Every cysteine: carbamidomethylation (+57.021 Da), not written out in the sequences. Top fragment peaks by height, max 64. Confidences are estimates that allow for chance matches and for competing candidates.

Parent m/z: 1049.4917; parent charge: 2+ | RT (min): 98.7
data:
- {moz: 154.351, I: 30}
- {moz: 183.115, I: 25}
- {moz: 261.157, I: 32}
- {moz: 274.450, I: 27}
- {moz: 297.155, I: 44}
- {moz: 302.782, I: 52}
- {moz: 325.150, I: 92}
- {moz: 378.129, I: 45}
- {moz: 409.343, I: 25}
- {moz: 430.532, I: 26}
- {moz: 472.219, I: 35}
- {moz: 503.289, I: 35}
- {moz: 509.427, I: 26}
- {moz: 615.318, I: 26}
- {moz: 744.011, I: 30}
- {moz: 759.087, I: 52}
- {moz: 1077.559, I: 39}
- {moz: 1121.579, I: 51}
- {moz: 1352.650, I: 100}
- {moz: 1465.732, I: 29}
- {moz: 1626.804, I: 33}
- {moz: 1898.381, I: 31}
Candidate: [-17.0265]-QNVFDDFQAAAEYLIENK - fairly high
Calculated monoisotopic mass: 2096.9691 Da | Error: -0.1 ppm | Intensity explained: 38% | Cleavages seen: 5 of 17 | Precursor neutral mass: 2096.969 Da
Marked peaks: 261.157 (y2) | 297.155 (a3) | 325.150 (b3) | 378.129 (int(FDD)) | 472.219 (b4) | 503.289 (y4) | 1121.579 (y10)

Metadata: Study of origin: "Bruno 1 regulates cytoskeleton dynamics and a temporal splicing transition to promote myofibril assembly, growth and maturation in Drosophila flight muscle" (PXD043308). The origin of the sample is Drosophila melanogaster. Sample conditions: material: flight muscle. Peptides were produced with trypsin as the protease. The spectra come from Q Exactive HF, and fragmentation was by HCD.